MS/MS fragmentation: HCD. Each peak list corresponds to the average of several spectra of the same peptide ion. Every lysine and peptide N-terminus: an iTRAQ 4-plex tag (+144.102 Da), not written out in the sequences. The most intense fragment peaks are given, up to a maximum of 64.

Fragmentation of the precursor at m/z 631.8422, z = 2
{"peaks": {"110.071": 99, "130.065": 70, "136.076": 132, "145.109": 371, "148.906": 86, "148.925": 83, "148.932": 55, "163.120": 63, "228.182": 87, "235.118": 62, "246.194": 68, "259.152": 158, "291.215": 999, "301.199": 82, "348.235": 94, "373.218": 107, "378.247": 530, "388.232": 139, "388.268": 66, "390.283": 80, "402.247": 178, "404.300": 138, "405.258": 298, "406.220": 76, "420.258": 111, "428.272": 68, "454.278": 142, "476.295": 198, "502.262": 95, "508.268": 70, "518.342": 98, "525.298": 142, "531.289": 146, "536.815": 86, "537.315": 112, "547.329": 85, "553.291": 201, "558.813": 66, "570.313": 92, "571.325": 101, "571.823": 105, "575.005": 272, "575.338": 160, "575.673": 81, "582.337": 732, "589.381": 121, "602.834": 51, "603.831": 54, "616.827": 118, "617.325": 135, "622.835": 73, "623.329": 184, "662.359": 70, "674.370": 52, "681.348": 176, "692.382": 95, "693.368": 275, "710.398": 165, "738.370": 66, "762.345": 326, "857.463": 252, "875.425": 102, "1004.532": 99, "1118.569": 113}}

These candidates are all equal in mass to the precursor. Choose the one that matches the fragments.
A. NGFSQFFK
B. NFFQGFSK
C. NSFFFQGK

Chosen: B (NFFQGFSK). b and y ion matches: 3 for A, 11 for B and 5 for C.

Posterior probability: 99%
Peak identities: 291.22 [y1 +K] | 378.25 [y2 +S] | 582.34 [y4 +GF] | 710.40 [y5 +Q] | 857.46 [y6 +F] | 1004.53 [y7 +F] | 259.15 [b1 +N] | 406.22 [b2 +F] | 553.29 [b3 +F] | 681.35 [b4 +Q] | 738.37 [b5 +G] | 692.38 [y5-18] | 693.37 [y5-17] | 622.84 [p-18^2+] | 623.33 [p-17^2+] | 145.11 [whole tag]